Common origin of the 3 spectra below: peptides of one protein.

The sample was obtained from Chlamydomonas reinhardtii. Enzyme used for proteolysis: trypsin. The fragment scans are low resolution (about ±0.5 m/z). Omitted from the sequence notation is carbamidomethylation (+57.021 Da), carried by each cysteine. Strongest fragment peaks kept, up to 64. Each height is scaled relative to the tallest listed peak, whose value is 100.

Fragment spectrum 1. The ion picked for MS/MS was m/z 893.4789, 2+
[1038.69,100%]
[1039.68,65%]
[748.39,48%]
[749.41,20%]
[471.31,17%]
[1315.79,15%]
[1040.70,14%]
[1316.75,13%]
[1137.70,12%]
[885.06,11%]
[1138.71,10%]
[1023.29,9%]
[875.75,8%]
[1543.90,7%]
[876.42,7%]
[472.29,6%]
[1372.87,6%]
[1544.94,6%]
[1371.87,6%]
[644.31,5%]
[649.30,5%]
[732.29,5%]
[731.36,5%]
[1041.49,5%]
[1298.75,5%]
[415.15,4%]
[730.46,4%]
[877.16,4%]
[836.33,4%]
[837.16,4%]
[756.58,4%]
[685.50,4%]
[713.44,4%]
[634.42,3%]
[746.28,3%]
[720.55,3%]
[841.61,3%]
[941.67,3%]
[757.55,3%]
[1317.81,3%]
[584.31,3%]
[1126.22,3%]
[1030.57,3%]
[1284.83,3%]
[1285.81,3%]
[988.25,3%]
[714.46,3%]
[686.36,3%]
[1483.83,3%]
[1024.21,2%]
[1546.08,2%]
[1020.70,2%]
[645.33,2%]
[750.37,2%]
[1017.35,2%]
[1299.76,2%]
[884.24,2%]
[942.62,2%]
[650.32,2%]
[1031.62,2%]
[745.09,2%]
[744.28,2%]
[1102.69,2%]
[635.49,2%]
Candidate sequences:
  NKGDSFVPGQATLPGGLK - 99%
Explained peaks: y5 471.31, y6 584.31, y7 685.50, y8 756.58, y10 941.67, y11 1038.69, y12 1137.70, y13 1284.83, y14 1371.87, y16 1543.90, b4 415.15, b6 649.30, b7 748.39, b10 1030.57, b13 1315.79, y11-18 1020.70, b7-18 730.46, b7-17 731.36, b13-17 1298.75, y5 iso1 472.29, b6 iso1 650.32, b7 iso1 749.41, y10 iso1 942.62, b10 iso1 1031.62, y11 iso1 1039.68, y12 iso1 1138.71, y13 iso1 1285.81, b13-17 iso1 1299.76, b13 iso1 1316.75, y16 iso1 1544.94

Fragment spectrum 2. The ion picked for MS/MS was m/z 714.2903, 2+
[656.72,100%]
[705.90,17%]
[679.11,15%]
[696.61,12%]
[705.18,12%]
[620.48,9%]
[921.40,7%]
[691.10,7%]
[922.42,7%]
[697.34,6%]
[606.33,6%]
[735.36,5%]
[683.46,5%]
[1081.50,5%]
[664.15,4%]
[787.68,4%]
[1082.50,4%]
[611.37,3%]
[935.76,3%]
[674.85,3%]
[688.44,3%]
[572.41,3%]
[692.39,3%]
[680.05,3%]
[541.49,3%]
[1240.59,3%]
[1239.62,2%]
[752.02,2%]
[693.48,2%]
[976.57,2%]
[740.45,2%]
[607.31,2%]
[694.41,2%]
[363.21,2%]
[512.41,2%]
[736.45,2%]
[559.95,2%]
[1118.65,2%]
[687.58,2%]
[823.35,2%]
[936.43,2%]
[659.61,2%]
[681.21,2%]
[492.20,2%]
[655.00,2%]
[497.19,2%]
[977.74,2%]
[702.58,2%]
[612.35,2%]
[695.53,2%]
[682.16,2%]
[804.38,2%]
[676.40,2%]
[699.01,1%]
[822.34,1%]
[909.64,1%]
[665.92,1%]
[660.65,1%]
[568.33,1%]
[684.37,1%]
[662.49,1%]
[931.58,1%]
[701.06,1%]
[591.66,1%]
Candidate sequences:
  TSGTCWENESEK - 99%
Explained peaks: y3 363.21, y5 606.33, y6 735.36, y7 921.40, y8 1081.50, y8^2 541.49, y10 1239.62, y10^2 620.48, parent-18^2 705.18, y5 iso1 607.31, y6 iso1 736.45, y8 iso1 1082.50

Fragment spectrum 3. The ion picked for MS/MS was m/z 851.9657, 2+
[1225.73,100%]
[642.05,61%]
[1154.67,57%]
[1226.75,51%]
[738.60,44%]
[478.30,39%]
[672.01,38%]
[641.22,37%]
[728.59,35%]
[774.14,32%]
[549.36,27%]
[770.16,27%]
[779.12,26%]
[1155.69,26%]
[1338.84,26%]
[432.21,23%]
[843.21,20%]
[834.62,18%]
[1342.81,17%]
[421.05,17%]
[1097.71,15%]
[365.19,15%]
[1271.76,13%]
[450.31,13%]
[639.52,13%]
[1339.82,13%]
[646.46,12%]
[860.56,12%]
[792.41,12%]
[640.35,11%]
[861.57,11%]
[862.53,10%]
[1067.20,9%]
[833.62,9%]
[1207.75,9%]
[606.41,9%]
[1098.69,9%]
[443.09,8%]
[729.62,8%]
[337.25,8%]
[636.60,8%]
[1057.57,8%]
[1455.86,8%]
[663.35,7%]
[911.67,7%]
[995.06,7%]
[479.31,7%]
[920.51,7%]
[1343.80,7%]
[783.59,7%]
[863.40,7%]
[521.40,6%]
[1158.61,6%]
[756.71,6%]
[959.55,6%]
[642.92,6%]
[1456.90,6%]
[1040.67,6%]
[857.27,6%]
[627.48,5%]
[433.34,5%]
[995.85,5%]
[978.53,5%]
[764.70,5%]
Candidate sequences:
  GVAHIAGGEQHTLALTK - 99%
Explained peaks: y4 432.21, y6 646.46, y7 783.59, y8 911.67, y9 1040.67, y10 1097.71, y11 1154.67, y12 1225.73, y13 1338.84, y14^2 738.60, y15^2 774.14, b4 365.19, b5 478.30, b6 549.36, b7 606.41, b8 663.35, b9 792.41, b10 920.51, b11 1057.57, b12 1158.61, b13 1271.76, b13^2 636.60, b14 1342.81, b14^2 672.01, b15 1455.86, b15^2 728.59, b16^2 779.12, y12-18 1207.75, a4 337.25, a5 450.31, a6 521.40, parent-18^2 843.21, y4 iso1 433.34, b5 iso1 479.31, y10 iso1 1098.69, y11 iso1 1155.69, y12 iso1 1226.75, y13 iso1 1339.82, b14 iso1 1343.80, b15 iso1 1456.90

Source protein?
RCC1-like domain-containing protein (CHLRE_12g498450v5, A8JGJ7).

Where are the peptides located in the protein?
TSGTCWENESEK (176-187), NKGDSFVPGQATLPGGLK (188-205), GVAHIAGGEQHTLALTK (384-400).

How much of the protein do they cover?
8% coverage, from 47 of 606 residues.